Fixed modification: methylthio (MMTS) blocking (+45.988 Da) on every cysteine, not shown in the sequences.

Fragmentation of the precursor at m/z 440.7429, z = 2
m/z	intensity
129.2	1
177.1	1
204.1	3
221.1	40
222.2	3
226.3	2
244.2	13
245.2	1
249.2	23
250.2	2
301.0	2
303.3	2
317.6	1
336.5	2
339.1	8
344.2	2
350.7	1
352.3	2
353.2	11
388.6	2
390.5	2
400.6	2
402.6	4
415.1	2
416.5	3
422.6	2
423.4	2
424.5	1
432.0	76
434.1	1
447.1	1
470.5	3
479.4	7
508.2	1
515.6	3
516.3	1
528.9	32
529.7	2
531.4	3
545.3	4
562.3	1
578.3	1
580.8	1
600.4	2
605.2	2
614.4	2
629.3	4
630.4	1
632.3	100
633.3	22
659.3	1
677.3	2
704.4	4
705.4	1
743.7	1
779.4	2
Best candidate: TFSEVLGK
Confidence: confident
Mods: none
Molecular formula: C40H65N9O13
Precursor mass error: +1.2 ppm
Intensity explained: 64%
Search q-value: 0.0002
Observed mass: 879.471 Da
Peak annotations:
129.2	1	unknown
177.1	1	unknown
204.1	3	y2
221.1	40	a2
222.2	3	unknown
226.3	2	unknown
244.2	13	unknown
245.2	1	unknown
249.2	23	b2
250.2	2	unknown
301.0	2	unknown
303.3	2	unknown
317.6	1	unknown
336.5	2	unknown
339.1	8	unknown
344.2	2	unknown
350.7	1	unknown
352.3	2	unknown
353.2	11	unknown
388.6	2	unknown
390.5	2	unknown
400.6	2	unknown
402.6	4	unknown
415.1	2	unknown
416.5	3	unknown
422.6	2	unknown
423.4	2	unknown
424.5	1	unknown
432.0	76	parent-H2O 2+
434.1	1	unknown
447.1	1	unknown
470.5	3	unknown
479.4	7	unknown
508.2	1	unknown
515.6	3	unknown
516.3	1	unknown
528.9	32	unknown
529.7	2	unknown
531.4	3	unknown
545.3	4	y5
562.3	1	unknown
578.3	1	unknown
580.8	1	unknown
600.4	2	unknown
605.2	2	unknown
614.4	2	unknown
629.3	4	unknown
630.4	1	unknown
632.3	100	y6
633.3	22	y6 isotope
659.3	1	unknown
677.3	2	b6
704.4	4	unknown
705.4	1	unknown
743.7	1	unknown
779.4	2	unknown

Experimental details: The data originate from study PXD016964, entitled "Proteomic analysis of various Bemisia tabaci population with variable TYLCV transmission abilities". Organism(s): Bemisia tabaci. Sample details: material: whole adult insects; medium: cotton seedlings. Proteolysis was carried out with trypsin. The mass spectrometer was LTQ Orbitrap Velos. Low-resolution MS/MS; allow 0.5 m/z on fragment masses.